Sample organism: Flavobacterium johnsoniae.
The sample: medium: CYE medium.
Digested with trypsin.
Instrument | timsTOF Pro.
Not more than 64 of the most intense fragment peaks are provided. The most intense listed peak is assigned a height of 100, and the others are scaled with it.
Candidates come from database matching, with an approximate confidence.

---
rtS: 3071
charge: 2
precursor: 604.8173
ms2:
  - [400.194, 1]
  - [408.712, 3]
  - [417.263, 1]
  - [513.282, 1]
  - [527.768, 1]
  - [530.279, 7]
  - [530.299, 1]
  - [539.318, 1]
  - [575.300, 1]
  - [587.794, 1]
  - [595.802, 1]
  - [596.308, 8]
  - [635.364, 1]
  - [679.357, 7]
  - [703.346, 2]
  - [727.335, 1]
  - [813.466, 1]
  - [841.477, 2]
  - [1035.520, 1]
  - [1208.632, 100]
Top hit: RLFFDHAFR [high]
Mods: none
Calculated monoisotopic mass: 1207.6251 Da
Share of listed intensity explained: 89%
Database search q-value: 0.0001
Order not shown by the fragments: R1-F3, F4-D5, A7-R9
Fragment annotation:
- 530.279: y4
- 417.263: b3
- 679.357: b5
- 408.712: b6²⁺
- 1035.520: y8-NH3
- 400.194: b6-NH3²⁺
- 596.308: precursor-NH3²⁺
- 1208.632: precursor